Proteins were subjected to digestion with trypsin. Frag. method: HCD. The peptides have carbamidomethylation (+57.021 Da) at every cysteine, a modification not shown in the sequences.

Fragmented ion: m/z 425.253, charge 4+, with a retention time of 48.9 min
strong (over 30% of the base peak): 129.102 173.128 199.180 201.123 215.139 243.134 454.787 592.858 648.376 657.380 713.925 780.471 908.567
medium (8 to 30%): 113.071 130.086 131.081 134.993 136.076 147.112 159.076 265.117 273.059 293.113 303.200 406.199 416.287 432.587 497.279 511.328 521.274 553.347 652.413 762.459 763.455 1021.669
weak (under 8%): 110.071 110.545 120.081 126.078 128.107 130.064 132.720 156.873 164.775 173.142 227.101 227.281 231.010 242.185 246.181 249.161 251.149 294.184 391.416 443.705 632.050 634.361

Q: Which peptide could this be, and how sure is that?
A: {"ASLIEYIKQVHLGVK": "99%"}

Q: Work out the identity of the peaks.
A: 173.13 [internal-SL-CO]; 713.93 [y12^2]; 657.38 [y11^2]; 129.10 [y1-H2O]; 908.57 [y8]; 592.86 [y10^2]; 454.79 [y8^2]; 243.13 [internal-IE]; 648.38 [y11-H2O^2]; 215.14 [internal-IE-CO]; 780.47 [y7]; 201.12 [internal-SL]; 131.08 [a2]; 652.41 [y6]; 416.29 [y4]; 511.33 [y9^2]; 159.08 [b2]; 293.11 [internal-EY]; 265.12 [internal-EY-CO]; 406.20 [internal-IEY]; 553.35 [y5]; 136.08 [imm. Y]; 130.09 [y1-NH3]; 303.20 [y3]; 147.11 [y1]; 251.15 [internal-HL]; 110.07 [imm. H]; 246.18 [y2]; 242.19 [internal-IK]